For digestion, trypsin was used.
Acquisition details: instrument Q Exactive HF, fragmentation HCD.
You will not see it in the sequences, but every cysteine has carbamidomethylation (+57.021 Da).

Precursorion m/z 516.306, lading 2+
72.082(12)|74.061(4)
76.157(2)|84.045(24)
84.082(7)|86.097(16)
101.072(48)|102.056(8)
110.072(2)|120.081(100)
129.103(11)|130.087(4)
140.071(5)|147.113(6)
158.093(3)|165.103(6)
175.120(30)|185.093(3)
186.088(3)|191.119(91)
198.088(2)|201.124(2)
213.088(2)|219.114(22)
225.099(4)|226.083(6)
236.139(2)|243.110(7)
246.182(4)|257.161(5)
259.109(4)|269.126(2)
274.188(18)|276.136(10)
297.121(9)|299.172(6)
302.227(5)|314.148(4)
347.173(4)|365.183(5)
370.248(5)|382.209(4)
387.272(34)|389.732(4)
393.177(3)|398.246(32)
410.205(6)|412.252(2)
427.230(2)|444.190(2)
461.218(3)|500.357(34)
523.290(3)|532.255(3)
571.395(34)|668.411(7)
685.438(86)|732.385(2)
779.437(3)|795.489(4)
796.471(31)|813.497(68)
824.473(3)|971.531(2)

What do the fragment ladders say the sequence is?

Precursor m/z 516.306 at 2+ works out to 1030.597 Da neutral mass.

y ions in order from the C-terminus, measured from water plus a proton (19.018):
y1 175.120: +156.102 = R
y2 274.188: +99.068 = V
y3 387.272: +113.084 = L/I
y4 500.357: +113.085 = L/I
y5 571.395: +71.038 = A
y6 685.438: +114.043 = N
y7 813.497: +128.059 = Q
The gap from the last y ion to the whole peptide (MH+) is 218.11, which corresponds to a gap consistent with A + F

In the b series, reading runs from the N-terminus and begins at a proton (1.007):
b2 219.114: +218.107 = a gap consistent with A + F
b3 347.173: +128.059 = Q
b4 461.218: +114.045 = N
b5 532.255: +71.037 = A

Partial sequence: [gap 218.107]QNALLVR. L stands for leucine or isoleucine, which have the same mass.

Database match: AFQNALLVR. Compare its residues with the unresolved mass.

The gap of 218.107 is AF, calculated 218.106.
The whole peptide comes to 1030.592 Da, against 1030.597 measured.

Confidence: firm, 99%
What each peak is: Imm-F (120.081); a2 (191.119); y6 (685.438); y7 (813.497); Imm-Q (101.072); y4 (500.357); y3 (387.272); y5 (571.395); y7-NH3 (796.471); y1 (175.120); Imm-Q-NH3 (84.045); b2 (219.114); y2 (274.188); Imm-L/I (86.097); Imm-V (72.082); internal FQ (276.136); y6-NH3 (668.411); internal QN (243.110); internal NAL (299.172); y3-NH3 (370.248); y2-NH3 (257.161); b3 (347.173); internal QNA (314.148); y1-NH3 (158.093); internal NA (186.088); b5 (532.255); b4 (461.218); b4-NH3 (444.190); internal QNAL (427.230)